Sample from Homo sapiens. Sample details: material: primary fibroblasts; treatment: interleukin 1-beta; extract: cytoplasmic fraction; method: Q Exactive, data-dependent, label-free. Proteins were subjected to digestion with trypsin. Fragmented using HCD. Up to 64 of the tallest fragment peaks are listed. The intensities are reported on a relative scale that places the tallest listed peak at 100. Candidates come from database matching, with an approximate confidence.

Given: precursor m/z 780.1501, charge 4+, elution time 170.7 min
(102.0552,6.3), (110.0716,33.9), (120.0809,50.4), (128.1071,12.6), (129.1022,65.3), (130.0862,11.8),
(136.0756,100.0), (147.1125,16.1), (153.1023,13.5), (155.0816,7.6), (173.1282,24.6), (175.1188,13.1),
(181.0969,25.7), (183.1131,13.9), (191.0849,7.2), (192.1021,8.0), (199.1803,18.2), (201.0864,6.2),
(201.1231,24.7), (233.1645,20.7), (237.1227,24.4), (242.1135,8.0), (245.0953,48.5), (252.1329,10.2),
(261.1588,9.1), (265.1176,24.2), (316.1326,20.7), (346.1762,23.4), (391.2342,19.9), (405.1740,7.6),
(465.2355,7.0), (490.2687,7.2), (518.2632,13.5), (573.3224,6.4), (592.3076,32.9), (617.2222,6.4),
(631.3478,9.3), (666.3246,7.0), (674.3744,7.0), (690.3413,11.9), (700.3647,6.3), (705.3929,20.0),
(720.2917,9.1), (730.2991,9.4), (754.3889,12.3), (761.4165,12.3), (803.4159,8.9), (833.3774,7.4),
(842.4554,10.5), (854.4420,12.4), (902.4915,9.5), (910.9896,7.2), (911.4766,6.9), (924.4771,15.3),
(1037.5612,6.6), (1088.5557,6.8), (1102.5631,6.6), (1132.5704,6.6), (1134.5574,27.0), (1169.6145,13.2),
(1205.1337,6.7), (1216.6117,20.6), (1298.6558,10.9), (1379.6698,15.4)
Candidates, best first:
1. VTYTPM[Oxidation]APGSYLISIKYGGPYHIGGSPFK [99%]
PTMs: oxidation on M6
Monoisotopic mass: 3116.5681 Da
Precursor mass error: +1.0 ppm
Explained intensity: 69%
Neutral mass: 3116.571 Da
Order taken from the database: V1-T2, Y3-T4, P5-M6, P8-L12, S14-I15, P20-Y21, G24-S26, P27-F28
Labelled peaks:
147.1125	y1 +K
391.2342	y3 +PF
592.3076	y6 +GGS
705.3929	y7 +I
842.4554	y8 +H
1102.5631	y10 +PY
1216.6117	y12 +GG
1379.6698	y13 +Y
690.3413	y13^2
754.3889	y14^2 +K
854.4420	y16^2 +SI
910.9896	y17^2 +I
1169.6145	y22^2
1205.1337	y23^2 +A
201.1231	b2 +VT
465.2355	b4 +YT
129.1022	y1-18
130.0862	y1-17
518.2632	y5-17
183.1131	b2-18
346.1762	b3-18
173.1282	a2
155.0816	PG internal
237.1227	TY-28 internal
242.1135	PGS internal
245.0953	PM[Oxidation] internal
265.1176	TY internal
316.1326	PM[Oxidation]A internal
405.1740	PGSY internal
631.3478	PGSYLI internal
110.0716	immonium H
120.0809	immonium F
136.0756	immonium Y